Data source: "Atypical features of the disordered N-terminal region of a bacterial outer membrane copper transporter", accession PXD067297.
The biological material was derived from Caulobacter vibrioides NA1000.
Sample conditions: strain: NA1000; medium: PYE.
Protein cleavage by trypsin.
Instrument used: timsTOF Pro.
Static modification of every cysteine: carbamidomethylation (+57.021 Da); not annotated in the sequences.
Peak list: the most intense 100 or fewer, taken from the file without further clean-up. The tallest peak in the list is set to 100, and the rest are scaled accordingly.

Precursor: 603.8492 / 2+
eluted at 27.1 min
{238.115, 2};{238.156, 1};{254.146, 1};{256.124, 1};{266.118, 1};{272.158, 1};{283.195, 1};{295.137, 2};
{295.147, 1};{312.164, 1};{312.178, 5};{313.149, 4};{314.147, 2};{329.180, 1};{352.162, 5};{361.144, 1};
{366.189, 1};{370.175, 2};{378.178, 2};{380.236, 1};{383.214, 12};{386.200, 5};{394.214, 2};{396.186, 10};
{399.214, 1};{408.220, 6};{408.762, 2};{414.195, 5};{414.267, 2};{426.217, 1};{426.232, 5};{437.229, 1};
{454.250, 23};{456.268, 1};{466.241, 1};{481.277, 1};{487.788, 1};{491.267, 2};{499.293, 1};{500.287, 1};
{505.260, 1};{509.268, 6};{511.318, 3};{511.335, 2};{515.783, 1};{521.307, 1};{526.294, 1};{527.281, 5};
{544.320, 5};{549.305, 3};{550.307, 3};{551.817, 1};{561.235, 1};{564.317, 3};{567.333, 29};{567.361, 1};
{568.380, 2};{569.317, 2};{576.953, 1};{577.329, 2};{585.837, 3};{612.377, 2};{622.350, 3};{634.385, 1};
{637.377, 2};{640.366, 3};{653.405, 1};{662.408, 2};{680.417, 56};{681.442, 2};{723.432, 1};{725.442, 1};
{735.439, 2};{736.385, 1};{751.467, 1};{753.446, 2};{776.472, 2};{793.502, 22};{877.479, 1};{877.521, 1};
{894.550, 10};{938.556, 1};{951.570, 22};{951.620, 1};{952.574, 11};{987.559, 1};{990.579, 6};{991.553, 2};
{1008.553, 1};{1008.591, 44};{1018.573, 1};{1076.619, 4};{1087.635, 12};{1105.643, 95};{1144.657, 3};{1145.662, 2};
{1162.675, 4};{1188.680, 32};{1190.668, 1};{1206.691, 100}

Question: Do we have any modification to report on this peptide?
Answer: No modification to report.

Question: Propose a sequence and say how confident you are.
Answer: TPGGTILLAAHR (prob. 99%)

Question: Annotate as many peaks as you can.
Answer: b3-H2O = 238.115, int GTI = 272.158, b4-H2O = 295.137, y2-NH3 = 295.147, y2 = 312.178, b4 = 313.149, int GGTI = 329.180, y3-NH3 = 366.189, y3 = 383.214, a5 = 386.200, b5-H2O = 396.186, b5 = 414.195, int PGGTI = 426.232, y4-NH3 = 437.229, y4 = 454.250, b6-H2O = 509.268, b6 = 527.281, y11-H2O^2 = 544.320, y5-NH3 = 550.307, y5 = 567.333, b7-H2O = 622.350, b7 = 640.366, y6 = 680.417, b8-H2O = 735.439, b8 = 753.446, y7-NH3 = 776.472, y7 = 793.502, y8 = 894.550, y9 = 951.570, y9 13C = 952.574, y10-H2O = 990.579, y10 = 1008.591, y11-H2O = 1087.635, y11 = 1105.643, parent = 1206.691

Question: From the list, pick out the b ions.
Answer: b4, b5, b6, b7 and b8.

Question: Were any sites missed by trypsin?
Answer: Zero missed sites.

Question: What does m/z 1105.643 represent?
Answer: The annotation at m/z 1105.643 is y11, which stands for the last 11 residues (PGGTILLAAHR), charge 1+.